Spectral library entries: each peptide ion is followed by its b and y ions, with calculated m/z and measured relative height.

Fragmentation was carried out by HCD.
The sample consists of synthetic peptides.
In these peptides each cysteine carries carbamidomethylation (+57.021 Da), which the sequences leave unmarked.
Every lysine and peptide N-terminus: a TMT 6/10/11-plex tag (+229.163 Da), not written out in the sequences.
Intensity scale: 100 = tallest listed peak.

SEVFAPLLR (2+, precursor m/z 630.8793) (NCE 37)
175.119 [79%] <y1>
288.203 [6%] <y2>
317.202 [14%] <b1>
401.287 [5%] <y3>
446.245 [36%] <b2>
498.340 [17%] <y4>
545.313 [37%] <b3>
569.377 [12%] <y5>
692.382 [58%] <b4>
716.445 [18%] <y6>
763.419 [100%] <b5>
815.514 [24%] <y7>
860.472 [8%] <b6>
944.556 [13%] <y8>
973.556 [26%] <b7>
1086.640 [13%] <b8>

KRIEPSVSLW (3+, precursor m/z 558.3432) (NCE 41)
205.097 [59%] <y1>
318.181 [9%] <y2>
372.268 [10%] <b2^2>
428.810 [5%] <b3^2>
493.332 [46%] <b4^2>
541.858 [11%] <b5^2>
585.374 [100%] <b6^2>
587.428 [3%] <b1>
634.908 [51%] <b7^2>
678.424 [76%] <b8^2>
734.966 [3%] <b9^2>
985.656 [6%] <b4>
1169.741 [7%] <b6>
1268.809 [3%] <b7>
1355.841 [3%] <b8>

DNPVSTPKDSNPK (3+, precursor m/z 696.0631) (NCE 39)
345.197 [77%] <b1>
376.276 [17%] <y1>
459.240 [82%] <b2>
473.328 [100%] <y2>
556.293 [21%] <b3>
587.371 [9%] <y3>
622.374 [64%] <y7^2>
649.379 [10%] <b8^2>
655.361 [29%] <b4>
672.898 [15%] <y8^2>
674.403 [53%] <y4>
706.893 [46%] <b9^2>
716.414 [26%] <y9^2>
742.393 [22%] <b5>
750.409 [5%] <b10^2>
765.948 [7%] <y10^2>
789.430 [15%] <y5>
807.430 [30%] <b11^2>
814.475 [37%] <y11^2>
843.441 [16%] <b6>
855.957 [2%] <b12^2>
871.496 [17%] <y12^2>
1146.688 [2%] <y6>
1243.741 [11%] <y7>
1431.821 [4%] <y9>

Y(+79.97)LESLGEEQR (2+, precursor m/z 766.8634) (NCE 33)
175.119 [57%] <y1>
303.178 [100%] <y2>
432.220 [38%] <y3>
473.200 [36%] <b1>
561.263 [6%] <y4>
586.284 [13%] <b2>
618.284 [29%] <y5>
715.327 [42%] <b3>
731.368 [13%] <y6>
802.359 [22%] <b4>
818.400 [37%] <y7>
915.443 [22%] <b5>
947.443 [12%] <y8>
972.464 [18%] <b6>
1060.527 [20%] <y9>
1101.507 [30%] <b7>
1230.549 [38%] <b8>
1358.608 [16%] <b9>

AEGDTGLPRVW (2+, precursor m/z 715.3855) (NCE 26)
301.207 [10%] <b1>
430.250 [20%] <b2>
557.319 [10%] <y4>
563.806 [40%] <b9^2>
602.298 [100%] <b4>
613.341 [20%] <b10^2>
760.367 [10%] <b6>
828.473 [80%] <y7>
873.452 [40%] <b7>
1000.521 [10%] <y9>
1129.564 [10%] <y10>